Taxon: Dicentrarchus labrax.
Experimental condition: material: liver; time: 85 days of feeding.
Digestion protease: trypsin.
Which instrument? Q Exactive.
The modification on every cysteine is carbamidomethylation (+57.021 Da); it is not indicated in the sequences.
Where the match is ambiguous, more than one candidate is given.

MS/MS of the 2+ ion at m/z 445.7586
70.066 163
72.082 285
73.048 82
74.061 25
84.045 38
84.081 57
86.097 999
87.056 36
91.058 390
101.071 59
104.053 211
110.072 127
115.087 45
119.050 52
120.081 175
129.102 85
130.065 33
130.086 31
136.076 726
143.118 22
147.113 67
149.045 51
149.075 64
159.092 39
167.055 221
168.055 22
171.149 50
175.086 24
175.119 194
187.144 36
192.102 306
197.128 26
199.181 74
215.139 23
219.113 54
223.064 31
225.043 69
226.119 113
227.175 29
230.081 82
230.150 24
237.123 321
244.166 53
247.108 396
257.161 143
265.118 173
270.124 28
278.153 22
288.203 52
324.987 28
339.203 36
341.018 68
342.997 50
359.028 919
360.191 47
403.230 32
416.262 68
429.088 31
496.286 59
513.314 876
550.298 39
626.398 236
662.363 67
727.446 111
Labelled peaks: [(70.066, "immonium P"), (74.061, "immonium T"), (84.045, "immonium Q-NH3"), (86.097, "immonium L/I"), (101.071, "immonium Q"), (136.076, "immonium Y"), (175.119, "y1"), (187.144, "int(TL-CO)"), (197.128, "int(TL-H2O)"), (215.139, "int(TL)"), (226.119, "int(PQ)"), (237.123, "a2"), (247.108, "b2-H2O"), (257.161, "y4++"), (265.118, "b2"), (288.203, "y2"), (339.203, "int(LPQ)"), (360.191, "b3-H2O"), (416.262, "y3"), (496.286, "y4-NH3"), (513.314, "y4"), (626.398, "y5"), (727.446, "y6")]
Peptide: YTLPQLR [secure, 99%]
Modified residues: none | Theoretical neutral mass: 889.5022 Da | Share of listed intensity explained: 54% | Bonds covered: 6 of 6 | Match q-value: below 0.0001 | Organism: Dicentrarchus labrax | Precursor neutral mass: 889.503 Da | Residues the ladder does not order: none